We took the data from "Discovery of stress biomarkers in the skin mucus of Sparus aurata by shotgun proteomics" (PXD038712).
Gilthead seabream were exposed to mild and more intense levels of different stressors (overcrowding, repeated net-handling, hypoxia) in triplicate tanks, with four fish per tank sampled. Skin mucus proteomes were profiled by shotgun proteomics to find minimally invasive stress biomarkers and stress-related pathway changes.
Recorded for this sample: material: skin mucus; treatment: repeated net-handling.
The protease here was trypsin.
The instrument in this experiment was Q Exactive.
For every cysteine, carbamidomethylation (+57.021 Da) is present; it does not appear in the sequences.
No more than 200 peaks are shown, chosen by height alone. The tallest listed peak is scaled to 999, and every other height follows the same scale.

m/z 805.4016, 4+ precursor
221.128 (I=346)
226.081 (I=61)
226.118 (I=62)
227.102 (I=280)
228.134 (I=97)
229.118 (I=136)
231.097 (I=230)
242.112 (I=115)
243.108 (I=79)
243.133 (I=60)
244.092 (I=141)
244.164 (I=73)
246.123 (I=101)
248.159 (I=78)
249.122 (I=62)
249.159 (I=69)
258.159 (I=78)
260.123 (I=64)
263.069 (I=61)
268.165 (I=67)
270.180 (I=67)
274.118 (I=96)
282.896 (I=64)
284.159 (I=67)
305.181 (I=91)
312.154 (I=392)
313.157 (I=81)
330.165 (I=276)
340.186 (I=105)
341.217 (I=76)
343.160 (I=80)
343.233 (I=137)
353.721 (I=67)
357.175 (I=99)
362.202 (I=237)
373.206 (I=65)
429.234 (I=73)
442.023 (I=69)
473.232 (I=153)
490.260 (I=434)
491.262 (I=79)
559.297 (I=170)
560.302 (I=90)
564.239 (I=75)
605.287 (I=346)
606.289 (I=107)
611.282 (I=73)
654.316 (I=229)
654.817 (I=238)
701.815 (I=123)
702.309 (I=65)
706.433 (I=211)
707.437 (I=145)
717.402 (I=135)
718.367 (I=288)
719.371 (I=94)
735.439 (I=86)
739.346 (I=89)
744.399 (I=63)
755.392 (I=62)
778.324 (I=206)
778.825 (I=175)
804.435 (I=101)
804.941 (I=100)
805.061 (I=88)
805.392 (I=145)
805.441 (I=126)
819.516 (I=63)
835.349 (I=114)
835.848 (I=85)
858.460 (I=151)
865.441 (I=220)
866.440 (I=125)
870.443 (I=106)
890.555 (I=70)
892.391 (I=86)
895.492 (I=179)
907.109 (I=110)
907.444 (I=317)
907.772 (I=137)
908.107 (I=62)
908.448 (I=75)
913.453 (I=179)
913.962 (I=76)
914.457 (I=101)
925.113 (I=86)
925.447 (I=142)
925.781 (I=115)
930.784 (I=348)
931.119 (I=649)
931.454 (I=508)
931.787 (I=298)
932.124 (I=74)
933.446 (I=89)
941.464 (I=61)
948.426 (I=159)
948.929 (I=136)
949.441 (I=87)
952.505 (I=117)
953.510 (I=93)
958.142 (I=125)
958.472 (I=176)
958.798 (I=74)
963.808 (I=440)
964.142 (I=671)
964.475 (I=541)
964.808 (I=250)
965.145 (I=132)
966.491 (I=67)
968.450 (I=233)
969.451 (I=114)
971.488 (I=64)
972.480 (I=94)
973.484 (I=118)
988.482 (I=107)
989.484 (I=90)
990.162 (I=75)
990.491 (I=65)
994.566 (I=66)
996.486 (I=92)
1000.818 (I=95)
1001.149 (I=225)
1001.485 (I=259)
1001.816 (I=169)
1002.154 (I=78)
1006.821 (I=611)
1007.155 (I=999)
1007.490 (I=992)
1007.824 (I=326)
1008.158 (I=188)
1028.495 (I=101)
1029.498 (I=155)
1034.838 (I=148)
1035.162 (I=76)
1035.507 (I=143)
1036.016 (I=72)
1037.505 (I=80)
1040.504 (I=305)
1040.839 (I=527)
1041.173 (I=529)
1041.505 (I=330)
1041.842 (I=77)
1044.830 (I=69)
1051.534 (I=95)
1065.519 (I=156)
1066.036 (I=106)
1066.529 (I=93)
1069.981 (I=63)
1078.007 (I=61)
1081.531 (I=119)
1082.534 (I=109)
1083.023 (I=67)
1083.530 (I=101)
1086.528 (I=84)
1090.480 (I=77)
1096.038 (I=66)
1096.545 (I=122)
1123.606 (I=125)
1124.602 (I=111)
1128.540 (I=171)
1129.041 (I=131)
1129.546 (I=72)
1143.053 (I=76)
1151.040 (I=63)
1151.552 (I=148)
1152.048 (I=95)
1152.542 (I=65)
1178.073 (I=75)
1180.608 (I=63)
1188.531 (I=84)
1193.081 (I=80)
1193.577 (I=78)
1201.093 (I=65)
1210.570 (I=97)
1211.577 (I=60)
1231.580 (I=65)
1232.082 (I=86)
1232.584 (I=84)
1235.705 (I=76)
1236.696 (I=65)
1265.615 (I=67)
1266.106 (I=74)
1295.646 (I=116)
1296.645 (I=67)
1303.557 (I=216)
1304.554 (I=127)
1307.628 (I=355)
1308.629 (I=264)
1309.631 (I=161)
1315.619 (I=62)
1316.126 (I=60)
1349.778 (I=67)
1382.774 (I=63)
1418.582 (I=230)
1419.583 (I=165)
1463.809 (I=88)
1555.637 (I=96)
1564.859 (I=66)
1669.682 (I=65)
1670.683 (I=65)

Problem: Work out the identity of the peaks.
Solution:
  243.108 int QGG
  248.159 y2
  305.181 y3
  312.154 b3-18
  313.157 b3-18 isotope
  330.165 b3
  341.217 int LLN
  357.175 int IQD
  362.202 y4
  429.234 b4
  473.232 y5-17
  490.260 y5
  491.262 y5 isotope
  605.287 y6
  606.289 y6 isotope
  718.367 y7
  719.371 y7 isotope
  778.324 y13^2+
  778.825 y13^2+ isotope
  805.392 precursor^4+
  835.349 y14^2+
  835.848 y14^2+ isotope
  865.441 y8
  866.440 y8 isotope
  907.109 y23^3+
  907.444 y23^3+ isotope
  907.772 y23^3+ 2nd isotope
  908.107 y23^3+ 3rd isotope
  930.784 y24^3+
  931.119 y24^3+ isotope
  931.454 y24^3+ 2nd isotope
  931.787 y24^3+ 3rd isotope
  948.426 y16^2+
  948.929 y16^2+ isotope
  963.808 y25^3+
  964.142 y25^3+ isotope
  964.475 y25^3+ 2nd isotope
  964.808 y25^3+ 3rd isotope
  1006.821 y26^3+
  1007.155 y26^3+ isotope
  1007.490 y26^3+ 2nd isotope
  1007.824 y26^3+ 3rd isotope
  1028.495 y9
  1040.504 y27^3+
  1040.839 y27^3+ isotope
  1041.173 y27^3+ 2nd isotope
  1041.505 y27^3+ 3rd isotope
  1069.981 y18^2+
  1096.038 b19^2+
  1096.545 b19^2+ isotope
  1188.531 y10
  1231.580 y21^2+
  1232.082 y21^2+ isotope
  1232.584 y21^2+ 2nd isotope
  1303.557 y11
  1304.554 y11 isotope
  1418.582 y12
  1419.583 y12 isotope
  1555.637 y13
  1669.682 y14
  1670.683 y14 isotope

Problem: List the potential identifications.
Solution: VTEVATRPLIQDLLNHDDCYFLDQGGTK
How sure: 0.99